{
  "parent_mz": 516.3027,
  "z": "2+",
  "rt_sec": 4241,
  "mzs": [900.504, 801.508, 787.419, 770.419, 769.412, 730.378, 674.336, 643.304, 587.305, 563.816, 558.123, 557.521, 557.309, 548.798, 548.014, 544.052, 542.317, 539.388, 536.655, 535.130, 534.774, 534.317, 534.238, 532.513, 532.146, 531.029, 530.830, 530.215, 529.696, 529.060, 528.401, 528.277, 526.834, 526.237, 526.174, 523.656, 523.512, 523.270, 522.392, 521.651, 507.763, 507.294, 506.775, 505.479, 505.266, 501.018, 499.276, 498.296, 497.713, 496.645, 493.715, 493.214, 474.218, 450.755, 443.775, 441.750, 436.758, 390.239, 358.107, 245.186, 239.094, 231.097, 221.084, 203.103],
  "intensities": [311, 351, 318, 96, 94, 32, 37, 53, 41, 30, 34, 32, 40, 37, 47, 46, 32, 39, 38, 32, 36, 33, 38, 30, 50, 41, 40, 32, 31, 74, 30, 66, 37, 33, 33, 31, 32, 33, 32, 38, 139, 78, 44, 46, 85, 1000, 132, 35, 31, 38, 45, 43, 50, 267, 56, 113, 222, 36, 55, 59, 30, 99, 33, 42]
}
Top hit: TEDKISLLL [99%]
Modifications: none; Molecular formula: C46H82N10O16; Error: -0.2 ppm; Matched intensity: 35%; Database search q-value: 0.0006; Source protein: Zinc finger C3HC-type protein 1 (ZC3HC1, Q86WB0); Measured neutral mass: 1030.591 Da
Fragment ions: 245.186: y2, 801.508: y7, 231.097: b2, 474.218: b4, 587.305: b5, 674.336: b6, 787.419: b7, 900.504: b8, 450.755: b8++, 769.412: b7-H2O, 441.750: b8-H2O++, 203.103: a2, 507.294: parent-H2O++

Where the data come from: Biological source: Homo sapiens. HLA ligandomics of clear cell renal cell carcinoma tumors, paired non-tumor kidney tissue and benign tissues was used to find tumor-exclusive HLA-presented peptides. These were intersected with ccRCC-enriched pathway genes from transcriptomics to propose immunotherapy targets. HLA class I (W6/32) and class II (Tü39, L243) peptide complexes immunoaffinity purified from tissue; peptides analysed by reversed-phase nanoLC-MS/MS on LTQ Orbitrap, five technical replicates per sample; Proteome Discoverer search, unspecific cleavage, 5% FDR. Sample conditions: material: tumor tissue; clinical group: clear cell renal cell carcinoma; extract: HLA class I peptides (W6/32 immunoprecipitation). The spectra come from peptides that were not subjected to protease digestion. MS instrument: LTQ Orbitrap | fragmentation: CID.